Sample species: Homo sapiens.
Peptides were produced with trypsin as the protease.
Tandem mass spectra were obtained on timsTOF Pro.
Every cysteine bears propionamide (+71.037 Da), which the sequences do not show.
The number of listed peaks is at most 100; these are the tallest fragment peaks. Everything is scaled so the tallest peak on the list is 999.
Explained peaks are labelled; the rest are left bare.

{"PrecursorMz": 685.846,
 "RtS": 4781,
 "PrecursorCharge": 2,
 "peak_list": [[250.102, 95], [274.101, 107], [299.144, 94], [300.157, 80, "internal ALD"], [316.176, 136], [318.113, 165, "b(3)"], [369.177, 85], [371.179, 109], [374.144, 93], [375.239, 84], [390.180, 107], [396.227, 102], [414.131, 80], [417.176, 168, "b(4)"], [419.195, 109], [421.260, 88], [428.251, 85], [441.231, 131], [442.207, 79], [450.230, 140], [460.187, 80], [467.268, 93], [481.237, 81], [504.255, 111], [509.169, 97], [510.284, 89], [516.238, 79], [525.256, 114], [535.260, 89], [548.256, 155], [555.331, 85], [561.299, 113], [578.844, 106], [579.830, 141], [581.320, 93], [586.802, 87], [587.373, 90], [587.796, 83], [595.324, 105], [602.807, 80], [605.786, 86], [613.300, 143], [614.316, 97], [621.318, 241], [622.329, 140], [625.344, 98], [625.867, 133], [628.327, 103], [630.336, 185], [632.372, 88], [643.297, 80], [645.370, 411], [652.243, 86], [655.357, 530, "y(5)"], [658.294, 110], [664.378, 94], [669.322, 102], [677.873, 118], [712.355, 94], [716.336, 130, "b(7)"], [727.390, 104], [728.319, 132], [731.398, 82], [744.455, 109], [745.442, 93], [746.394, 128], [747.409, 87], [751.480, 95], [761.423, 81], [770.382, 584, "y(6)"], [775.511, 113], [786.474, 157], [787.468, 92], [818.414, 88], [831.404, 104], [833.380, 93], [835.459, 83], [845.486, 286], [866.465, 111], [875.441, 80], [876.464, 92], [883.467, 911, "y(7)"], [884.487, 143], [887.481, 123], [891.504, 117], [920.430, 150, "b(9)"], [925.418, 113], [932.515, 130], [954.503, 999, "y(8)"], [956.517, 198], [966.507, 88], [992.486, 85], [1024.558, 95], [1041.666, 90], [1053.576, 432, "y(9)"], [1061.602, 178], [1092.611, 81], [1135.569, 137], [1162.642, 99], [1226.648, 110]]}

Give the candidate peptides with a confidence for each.
1. ADMVALDGFIYR, probability 99%